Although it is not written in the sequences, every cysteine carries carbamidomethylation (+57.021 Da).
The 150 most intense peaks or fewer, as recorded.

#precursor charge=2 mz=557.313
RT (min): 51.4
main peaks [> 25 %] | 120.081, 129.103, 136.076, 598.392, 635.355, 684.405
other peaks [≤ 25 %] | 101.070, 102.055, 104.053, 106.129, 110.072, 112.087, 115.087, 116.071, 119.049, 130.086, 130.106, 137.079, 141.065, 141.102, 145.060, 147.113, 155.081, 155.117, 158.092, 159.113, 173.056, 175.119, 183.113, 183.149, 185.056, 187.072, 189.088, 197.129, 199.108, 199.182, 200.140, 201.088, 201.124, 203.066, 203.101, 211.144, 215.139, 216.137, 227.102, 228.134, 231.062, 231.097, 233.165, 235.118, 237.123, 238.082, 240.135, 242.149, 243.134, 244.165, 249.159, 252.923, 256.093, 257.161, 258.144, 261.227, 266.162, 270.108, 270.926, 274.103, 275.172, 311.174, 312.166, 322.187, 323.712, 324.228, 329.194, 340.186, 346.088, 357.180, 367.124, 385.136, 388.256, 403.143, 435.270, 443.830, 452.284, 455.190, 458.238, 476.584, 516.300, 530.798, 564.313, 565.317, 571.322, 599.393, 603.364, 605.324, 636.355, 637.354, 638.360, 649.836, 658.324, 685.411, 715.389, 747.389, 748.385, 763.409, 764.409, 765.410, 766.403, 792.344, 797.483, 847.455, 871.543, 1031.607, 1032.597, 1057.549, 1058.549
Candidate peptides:
1. DGTEIPILQK	0.90
Mods: none
Chemical formula: C49H84N12O17
Calculated monoisotopic mass: 1112.6077 Da
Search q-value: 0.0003
Order taken from the database: D1-G2, P6-I7
Explained peaks: 147.11 y1, 275.17 y2, 388.26 y3, 598.39 y5, 173.06 b2, 274.10 b3, 403.14 b4, 129.10 y1-18, 130.09 y1-17, 257.16 y2-18, 258.14 y2-17, 256.09 b3-18, 385.14 b4-18, 145.06 a2, 101.07 Q immonium, 102.06 E immonium, 130.11 y1-18 iso1, 599.39 y5 iso1
Probably co-isolated: VSKDDMNLQAELFR/3 at m/z 555.95, with 175.12 y1, 322.19 y2, 435.27 y3, 564.31 y4, 635.36 y5, 763.41 y6

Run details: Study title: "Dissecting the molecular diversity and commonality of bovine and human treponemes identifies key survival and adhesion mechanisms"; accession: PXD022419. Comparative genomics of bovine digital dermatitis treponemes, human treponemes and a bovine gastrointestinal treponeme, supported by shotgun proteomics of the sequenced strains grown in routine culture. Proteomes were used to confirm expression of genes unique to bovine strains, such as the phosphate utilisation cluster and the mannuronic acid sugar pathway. Sample details: material: cell pellet. Digestion enzyme: trypsin. Acquired on Q Exactive.